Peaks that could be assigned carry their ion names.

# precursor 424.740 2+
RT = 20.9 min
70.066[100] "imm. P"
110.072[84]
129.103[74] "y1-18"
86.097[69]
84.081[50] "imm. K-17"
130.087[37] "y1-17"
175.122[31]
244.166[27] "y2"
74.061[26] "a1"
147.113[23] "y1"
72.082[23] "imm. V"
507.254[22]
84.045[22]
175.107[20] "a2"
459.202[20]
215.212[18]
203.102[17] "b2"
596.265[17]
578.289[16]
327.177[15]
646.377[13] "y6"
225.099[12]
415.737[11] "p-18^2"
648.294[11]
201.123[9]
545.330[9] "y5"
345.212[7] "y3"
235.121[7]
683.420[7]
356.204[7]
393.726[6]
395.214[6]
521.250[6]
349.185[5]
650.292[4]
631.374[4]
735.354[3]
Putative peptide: TTTTVTPK [99%]
Modified residues: none
Intensity explained: 52%
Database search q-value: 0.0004
Protein match: RNA exonuclease 1 homolog (Rexo1, Q7TT28)
Location: 774-781
Organism: Mus musculus
Observed mass: 847.465 Da
Order taken from the database: T4-V5

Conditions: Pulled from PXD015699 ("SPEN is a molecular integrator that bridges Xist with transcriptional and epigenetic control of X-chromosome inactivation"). Sampled organism(s): Mus musculus. Sample details: material: nuclear extract; extract: GFP-trap immunoprecipitate. The enzyme used for digestion was trypsin. For these measurements the instrument was Q Exactive HF-X and fragmentation was done by HCD.